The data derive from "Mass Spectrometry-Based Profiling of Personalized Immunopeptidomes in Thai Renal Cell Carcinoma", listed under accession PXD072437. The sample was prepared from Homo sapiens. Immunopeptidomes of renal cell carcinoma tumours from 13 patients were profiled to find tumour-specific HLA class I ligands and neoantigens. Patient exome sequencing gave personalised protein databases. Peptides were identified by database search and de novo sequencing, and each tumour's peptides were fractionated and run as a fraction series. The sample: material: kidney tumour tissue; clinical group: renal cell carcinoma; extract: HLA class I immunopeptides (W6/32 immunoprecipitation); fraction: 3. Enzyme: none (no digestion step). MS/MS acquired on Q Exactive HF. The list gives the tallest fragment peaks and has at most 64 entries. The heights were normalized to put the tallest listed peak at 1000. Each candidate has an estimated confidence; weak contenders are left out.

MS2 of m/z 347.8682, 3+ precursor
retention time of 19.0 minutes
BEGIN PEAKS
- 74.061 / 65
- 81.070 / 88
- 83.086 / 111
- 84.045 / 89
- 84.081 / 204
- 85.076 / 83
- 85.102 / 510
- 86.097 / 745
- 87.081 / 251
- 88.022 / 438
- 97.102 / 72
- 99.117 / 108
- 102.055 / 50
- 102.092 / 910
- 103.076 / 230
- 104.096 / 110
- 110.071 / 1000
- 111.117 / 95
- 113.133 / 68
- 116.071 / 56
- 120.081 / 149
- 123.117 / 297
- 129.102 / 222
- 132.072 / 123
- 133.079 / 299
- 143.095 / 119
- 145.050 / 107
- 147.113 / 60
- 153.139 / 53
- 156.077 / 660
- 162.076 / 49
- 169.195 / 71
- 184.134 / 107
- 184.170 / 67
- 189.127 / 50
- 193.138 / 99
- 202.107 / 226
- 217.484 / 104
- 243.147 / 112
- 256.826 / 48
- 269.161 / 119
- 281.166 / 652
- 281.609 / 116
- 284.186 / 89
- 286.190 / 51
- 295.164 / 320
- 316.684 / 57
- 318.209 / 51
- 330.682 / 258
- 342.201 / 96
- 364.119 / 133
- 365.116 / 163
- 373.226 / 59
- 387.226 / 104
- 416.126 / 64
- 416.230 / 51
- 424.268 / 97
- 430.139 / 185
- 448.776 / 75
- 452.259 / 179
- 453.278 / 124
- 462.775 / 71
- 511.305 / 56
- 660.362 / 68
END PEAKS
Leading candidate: [Gln->pyro-Glu]-QRLAHALLH
Estimated probability: 75%
Precursor neutral mass: 1040.583 Da
Peak identities: {"156.077": "y1", "269.161": "y2", "453.278": "y4", "452.259": "b4", "295.164": "b5++", "660.362": "b6", "330.682": "b6++", "387.226": "b7++", "84.045": "a1", "424.268": "a4", "342.201": "precursor-NH3+++", "86.097": "imm. L/I", "110.071": "imm. H"}